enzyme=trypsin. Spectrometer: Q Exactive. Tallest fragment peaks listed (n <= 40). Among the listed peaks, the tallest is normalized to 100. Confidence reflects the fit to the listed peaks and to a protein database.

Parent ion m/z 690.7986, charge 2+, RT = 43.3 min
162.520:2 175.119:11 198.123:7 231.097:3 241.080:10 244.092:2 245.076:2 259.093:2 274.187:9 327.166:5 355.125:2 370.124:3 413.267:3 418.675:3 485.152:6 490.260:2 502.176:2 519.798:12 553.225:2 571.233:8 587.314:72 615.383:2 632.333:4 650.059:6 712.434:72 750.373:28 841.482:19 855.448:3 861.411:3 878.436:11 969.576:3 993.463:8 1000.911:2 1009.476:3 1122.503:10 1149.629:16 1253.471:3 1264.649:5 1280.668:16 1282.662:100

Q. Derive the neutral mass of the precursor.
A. 1379.583 Da = 2 × (m/z − 1.00728).

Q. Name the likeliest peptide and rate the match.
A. EEEDQYPSLDR
Estimated probability: 0.99
Alternatives: none

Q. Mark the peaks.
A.
y1	175.119
a2	231.097
b2-H2O	241.080
b2	259.093
b3-H2O	370.124
b4-H2O	485.152
y4	490.260
int(EEDQ)	502.176
y5	587.314
y6	750.373
y7-NH3	861.411
y7	878.436
y8	993.463
y9	1122.503

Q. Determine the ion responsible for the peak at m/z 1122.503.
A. The m/z 1122.503 peak is y9, meaning the last 9 residues (EDQYPSLDR), charge 1+.

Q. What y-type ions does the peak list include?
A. y1, y4, y5, y6, y7, y8 and y9.